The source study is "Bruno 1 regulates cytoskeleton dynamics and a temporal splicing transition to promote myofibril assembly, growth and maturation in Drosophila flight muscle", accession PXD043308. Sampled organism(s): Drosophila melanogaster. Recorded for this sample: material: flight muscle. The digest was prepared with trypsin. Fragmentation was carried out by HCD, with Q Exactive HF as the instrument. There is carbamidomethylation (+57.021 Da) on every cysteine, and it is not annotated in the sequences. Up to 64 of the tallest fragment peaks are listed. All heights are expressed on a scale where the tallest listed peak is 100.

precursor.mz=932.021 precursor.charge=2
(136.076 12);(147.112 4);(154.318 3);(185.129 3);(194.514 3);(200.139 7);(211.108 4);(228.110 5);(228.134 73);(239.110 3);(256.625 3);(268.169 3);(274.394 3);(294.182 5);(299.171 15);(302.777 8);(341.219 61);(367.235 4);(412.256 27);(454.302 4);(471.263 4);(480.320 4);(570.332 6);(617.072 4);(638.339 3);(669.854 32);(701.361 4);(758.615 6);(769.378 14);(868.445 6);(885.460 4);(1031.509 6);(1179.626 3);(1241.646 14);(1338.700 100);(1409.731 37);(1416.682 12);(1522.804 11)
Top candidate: INLIAPPLYVMTTSTTK, probability 0.99
Modified residues: none
Calculated mass: 1862.0223 Da
Bond coverage: 10 of 16
Protein's organism: Drosophila melanogaster
Precursor neutral mass: 1862.027 Da
Annotation: immonium Y 136.076, y1 147.112, int. IA 185.129, a2 200.139, b2-NH3 211.108, b2 228.134, b3 341.219, int. NLIA 412.256, b4 454.302, int. PPLY 471.263, int. PPLYV 570.332, y6 638.339, y12++ 669.854, y7 769.378, y8 868.445, y9 1031.509, y11 1241.646, y12 1338.700, y13 1409.731